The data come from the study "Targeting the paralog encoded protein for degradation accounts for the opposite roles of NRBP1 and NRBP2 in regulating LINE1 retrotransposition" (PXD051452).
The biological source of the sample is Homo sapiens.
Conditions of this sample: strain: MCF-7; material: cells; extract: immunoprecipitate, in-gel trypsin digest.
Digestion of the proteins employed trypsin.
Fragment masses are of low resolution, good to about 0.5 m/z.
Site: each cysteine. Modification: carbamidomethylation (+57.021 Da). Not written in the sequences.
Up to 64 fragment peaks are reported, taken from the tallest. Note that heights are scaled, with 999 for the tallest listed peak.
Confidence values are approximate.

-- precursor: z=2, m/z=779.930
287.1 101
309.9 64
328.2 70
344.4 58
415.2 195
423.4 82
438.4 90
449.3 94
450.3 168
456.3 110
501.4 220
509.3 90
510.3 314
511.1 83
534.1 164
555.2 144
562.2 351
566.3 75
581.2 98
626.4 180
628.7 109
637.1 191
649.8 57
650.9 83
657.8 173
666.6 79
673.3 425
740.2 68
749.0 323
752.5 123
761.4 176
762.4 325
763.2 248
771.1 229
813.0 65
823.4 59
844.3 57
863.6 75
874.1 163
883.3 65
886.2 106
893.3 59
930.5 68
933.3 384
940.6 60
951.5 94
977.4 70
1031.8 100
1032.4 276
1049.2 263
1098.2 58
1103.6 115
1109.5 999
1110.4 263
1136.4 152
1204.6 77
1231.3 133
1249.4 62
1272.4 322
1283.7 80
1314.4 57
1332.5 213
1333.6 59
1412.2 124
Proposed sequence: (+26)-TVQTAVFLYSLYK
Confidence: high, 85%
Also possible: other (very low, 15%)
Theoretical neutral mass: 1557.8443 Da
Intensity explained: 34%
Backbone bonds with an ion: 9 of 12
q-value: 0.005
From protein: Chromodomain-helicase-DNA-binding protein 4 (CHD4, Q14839)
Measured neutral mass: 1557.845 Da
Assigned peaks:
287.1 101 = ?
309.9 64 = y2
328.2 70 = ?
344.4 58 = ?
415.2 195 = ?
423.4 82 = ?
438.4 90 = ?
449.3 94 = ?
450.3 168 = ?
456.3 110 = b4
501.4 220 = ?
509.3 90 = b5-H2O
510.3 314 = y4
511.1 83 = y4 iso1
534.1 164 = ?
555.2 144 = ?
562.2 351 = ?
566.3 75 = ?
581.2 98 = ?
626.4 180 = b6
628.7 109 = ?
637.1 191 = ?
649.8 57 = ?
650.9 83 = ?
657.8 173 = y11-H2O^2
666.6 79 = ?
673.3 425 = y5
740.2 68 = ?
749.0 323 = ?
752.5 123 = ?
761.4 176 = ?
762.4 325 = ?
763.2 248 = ?
771.1 229 = precursor-H2O^2
813.0 65 = ?
823.4 59 = ?
844.3 57 = ?
863.6 75 = ?
874.1 163 = ?
883.3 65 = ?
886.2 106 = b8
893.3 59 = ?
930.5 68 = ?
933.3 384 = y7
940.6 60 = ?
951.5 94 = ?
977.4 70 = ?
1031.8 100 = ?
1032.4 276 = y8
1049.2 263 = b9
1098.2 58 = ?
1103.6 115 = y9
1109.5 999 = ?
1110.4 263 = ?
1136.4 152 = b10
1204.6 77 = y10
1231.3 133 = ?
1249.4 62 = b11
1272.4 322 = ?
1283.7 80 = ?
1314.4 57 = y11-H2O
1332.5 213 = y11
1333.6 59 = y11 iso1
1412.2 124 = ?